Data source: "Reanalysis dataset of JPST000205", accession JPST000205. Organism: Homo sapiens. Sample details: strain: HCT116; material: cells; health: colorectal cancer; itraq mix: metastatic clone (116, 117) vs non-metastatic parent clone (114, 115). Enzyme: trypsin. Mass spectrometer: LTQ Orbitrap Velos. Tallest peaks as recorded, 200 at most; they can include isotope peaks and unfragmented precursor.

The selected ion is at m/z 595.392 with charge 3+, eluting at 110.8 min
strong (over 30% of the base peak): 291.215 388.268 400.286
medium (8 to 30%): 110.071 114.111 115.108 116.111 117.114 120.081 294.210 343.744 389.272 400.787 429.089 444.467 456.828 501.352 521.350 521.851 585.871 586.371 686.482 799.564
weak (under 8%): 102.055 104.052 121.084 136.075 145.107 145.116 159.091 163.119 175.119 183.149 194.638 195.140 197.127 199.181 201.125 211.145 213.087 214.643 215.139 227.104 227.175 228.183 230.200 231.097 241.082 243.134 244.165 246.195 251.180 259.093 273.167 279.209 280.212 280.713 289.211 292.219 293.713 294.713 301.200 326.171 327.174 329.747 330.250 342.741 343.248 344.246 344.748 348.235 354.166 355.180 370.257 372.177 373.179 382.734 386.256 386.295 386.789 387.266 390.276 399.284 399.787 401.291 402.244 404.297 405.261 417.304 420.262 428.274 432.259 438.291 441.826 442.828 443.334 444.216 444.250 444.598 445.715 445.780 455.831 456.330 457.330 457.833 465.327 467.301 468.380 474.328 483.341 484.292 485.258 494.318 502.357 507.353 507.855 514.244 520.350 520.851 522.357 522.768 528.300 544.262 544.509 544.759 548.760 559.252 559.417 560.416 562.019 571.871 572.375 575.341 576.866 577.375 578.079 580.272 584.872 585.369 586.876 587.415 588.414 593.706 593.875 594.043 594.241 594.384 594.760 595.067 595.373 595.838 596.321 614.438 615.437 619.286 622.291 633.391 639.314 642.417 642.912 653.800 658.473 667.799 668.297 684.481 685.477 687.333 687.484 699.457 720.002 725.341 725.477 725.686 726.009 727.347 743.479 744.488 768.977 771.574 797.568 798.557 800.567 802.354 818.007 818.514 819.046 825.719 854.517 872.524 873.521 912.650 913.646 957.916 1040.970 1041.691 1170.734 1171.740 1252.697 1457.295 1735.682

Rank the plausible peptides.
[iTRAQ4plex]-K[iTRAQ4plex]GIVLLEELLPK[iTRAQ4plex]
Confidence in the match: 0.99

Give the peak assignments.
102.055: imm. E
114.111: reporter
115.108: reporter
116.111: reporter
117.114: reporter
183.149: LP-28 internal
194.638: y(2)^2
195.140: y(2)^2 isotope
199.181: LL-28 internal
211.145: LP internal
215.139: LE-28 internal
227.175: LL internal
231.097: EE-28 internal
241.082: EE-18 internal
243.134: LE internal
251.180: y(3)^2
259.093: EE internal
291.215: y(1)
292.219: y(1) isotope
294.210: b(3)^2
294.713: b(3)^2 isotope
343.744: b(4)^2
344.246: b(4)^2 isotope
344.748: b(4)^2 2nd isotope
354.166: LEE-18 internal
370.257: y(2)-18
372.177: LEE internal
373.179: LEE internal isotope
388.268: y(2)
389.272: y(2) isotope
390.276: y(2) 2nd isotope
400.286: b(5)^2
400.787: b(5)^2 isotope
401.291: b(5)^2 2nd isotope
417.304: b(1)
456.828: b(6)^2
457.330: b(6)^2 isotope
457.833: b(6)^2 2nd isotope
474.328: b(2)
483.341: y(3)-18
485.258: LLEE internal
501.352: y(3)
502.357: y(3) isotope
521.350: b(7)^2
521.851: b(7)^2 isotope
522.357: b(7)^2 2nd isotope
559.417: a(3)
560.416: a(3) isotope
576.866: b(8)-18^2
585.871: b(8)^2
586.371: b(8)^2 isotope
586.876: b(8)^2 2nd isotope
587.415: b(3)
588.414: b(3) isotope
614.438: y(4)
615.437: y(4) isotope
642.417: b(9)^2
642.912: b(9)^2 isotope
686.482: b(4)
687.484: b(4) isotope
743.479: y(5)
744.488: y(5) isotope
771.574: a(5)
799.564: b(5)
800.567: b(5) isotope
854.517: y(6)-18
872.524: y(6)
873.521: y(6) isotope
912.650: b(6)
913.646: b(6) isotope
1041.691: b(7)
1170.734: b(8)
1171.740: b(8) isotope

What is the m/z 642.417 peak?
At m/z 642.417 the ion is b(9)^2, which denotes the first 9 residues (KGIVLLEEL), charge 2+.

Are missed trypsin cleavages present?
Yes, 1: after K1.

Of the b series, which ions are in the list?
b1, b2, b3, b4, b5, b6, b7, b8 and b9.